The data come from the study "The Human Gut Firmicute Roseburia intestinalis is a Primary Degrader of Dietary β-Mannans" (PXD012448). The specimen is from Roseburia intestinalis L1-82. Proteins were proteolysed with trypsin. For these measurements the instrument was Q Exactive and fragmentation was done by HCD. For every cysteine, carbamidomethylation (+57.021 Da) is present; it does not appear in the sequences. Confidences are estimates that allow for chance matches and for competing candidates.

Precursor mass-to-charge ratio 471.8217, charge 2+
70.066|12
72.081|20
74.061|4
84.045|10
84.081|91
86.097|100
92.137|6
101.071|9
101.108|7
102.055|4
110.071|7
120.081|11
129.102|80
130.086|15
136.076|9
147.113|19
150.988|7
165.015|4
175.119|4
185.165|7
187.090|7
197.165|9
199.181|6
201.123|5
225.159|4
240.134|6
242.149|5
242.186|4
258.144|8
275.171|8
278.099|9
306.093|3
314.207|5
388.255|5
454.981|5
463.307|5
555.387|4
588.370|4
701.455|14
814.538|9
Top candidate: KLLSLLQK (confident)
Modified residues: none | Chemical formula: C44H83N11O11 | Bonds covered: 6 of 7 | Measured neutral mass: 941.629 Da | Residues the ladder does not order: S4-L5
What each peak is: immonium L/I (86.10), immonium K-17 (84.08), y1-18 (129.10), y1 (147.11), y1-17 (130.09), y6 (701.46), immonium Q-17 (84.05), y7 (814.54), immonium Q (101.07), y2-17 (258.14), y2 (275.17), a1 (101.11), int(LLS) (314.21), parent-17^2 (463.31), y3 (388.26), b2-17 (225.16), y5 (588.37), b5 (555.39), b2 (242.19)